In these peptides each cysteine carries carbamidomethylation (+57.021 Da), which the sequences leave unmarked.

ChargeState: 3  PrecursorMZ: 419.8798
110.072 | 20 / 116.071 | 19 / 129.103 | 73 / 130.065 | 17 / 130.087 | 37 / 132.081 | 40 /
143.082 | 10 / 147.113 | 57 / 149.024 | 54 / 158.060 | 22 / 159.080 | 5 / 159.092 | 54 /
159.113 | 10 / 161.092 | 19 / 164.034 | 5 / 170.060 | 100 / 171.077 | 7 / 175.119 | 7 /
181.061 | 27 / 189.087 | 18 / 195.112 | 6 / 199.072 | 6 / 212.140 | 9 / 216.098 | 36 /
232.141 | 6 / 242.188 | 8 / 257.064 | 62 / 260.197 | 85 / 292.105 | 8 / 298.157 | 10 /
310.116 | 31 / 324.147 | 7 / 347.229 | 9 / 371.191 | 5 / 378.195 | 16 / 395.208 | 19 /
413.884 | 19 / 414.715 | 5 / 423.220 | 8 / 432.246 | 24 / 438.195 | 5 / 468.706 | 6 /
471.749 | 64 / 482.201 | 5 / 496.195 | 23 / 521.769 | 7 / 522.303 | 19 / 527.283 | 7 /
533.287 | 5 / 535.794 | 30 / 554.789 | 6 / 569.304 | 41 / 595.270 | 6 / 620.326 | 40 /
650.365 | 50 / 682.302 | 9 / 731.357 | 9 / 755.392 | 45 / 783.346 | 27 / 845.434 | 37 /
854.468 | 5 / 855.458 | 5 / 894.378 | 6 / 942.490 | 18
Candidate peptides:
- SQTSVWHGDIK (very strong)
Modifications: none
Calculated mass: 1256.6149 Da
Error: +2.1 ppm
Intensity explained: 39%
Backbone bonds with an ion: 6 of 10
Source protein: E3 ubiquitin-protein ligase TRIM69 (TRIM69, Q86WT6)
Organism: Homo sapiens
Measured neutral mass: 1256.618 Da
Peak assignments:
110.072 | 20 [immonium H] / 116.071 | 19 [unassigned] / 129.103 | 73 [y1-H2O] / 130.065 | 17 [unassigned] / 130.087 | 37 [y1-NH3] / 132.081 | 40 [unassigned] /
143.082 | 10 [unassigned] / 147.113 | 57 [y1] / 149.024 | 54 [unassigned] / 158.060 | 22 [unassigned] / 159.080 | 5 [unassigned] / 159.092 | 54 [immonium W] /
159.113 | 10 [unassigned] / 161.092 | 19 [unassigned] / 164.034 | 5 [unassigned] / 170.060 | 100 [unassigned] / 171.077 | 7 [unassigned] / 175.119 | 7 [unassigned] /
181.061 | 27 [unassigned] / 189.087 | 18 [unassigned] / 195.112 | 6 [unassigned] / 199.072 | 6 [b2-NH3] / 212.140 | 9 [unassigned] / 216.098 | 36 [b2] /
232.141 | 6 [unassigned] / 242.188 | 8 [y2-H2O] / 257.064 | 62 [unassigned] / 260.197 | 85 [y2] / 292.105 | 8 [unassigned] / 298.157 | 10 [unassigned] /
310.116 | 31 [int HGD] / 324.147 | 7 [unassigned] / 347.229 | 9 [unassigned] / 371.191 | 5 [unassigned] / 378.195 | 16 [y6++] / 395.208 | 19 [unassigned] /
413.884 | 19 [unassigned] / 414.715 | 5 [unassigned] / 423.220 | 8 [unassigned] / 432.246 | 24 [y4] / 438.195 | 5 [unassigned] / 468.706 | 6 [unassigned] /
471.749 | 64 [unassigned] / 482.201 | 5 [unassigned] / 496.195 | 23 [int WHGD] / 521.769 | 7 [y9++] / 522.303 | 19 [unassigned] / 527.283 | 7 [unassigned] /
533.287 | 5 [unassigned] / 535.794 | 30 [unassigned] / 554.789 | 6 [unassigned] / 569.304 | 41 [y5] / 595.270 | 6 [unassigned] / 620.326 | 40 [unassigned] /
650.365 | 50 [unassigned] / 682.302 | 9 [unassigned] / 731.357 | 9 [unassigned] / 755.392 | 45 [y6] / 783.346 | 27 [unassigned] / 845.434 | 37 [unassigned] /
854.468 | 5 [unassigned] / 855.458 | 5 [unassigned] / 894.378 | 6 [unassigned] / 942.490 | 18 [unassigned]

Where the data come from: The analysed material came from Homo sapiens. Digestion protease: trypsin. Fragmentation was done with HCD.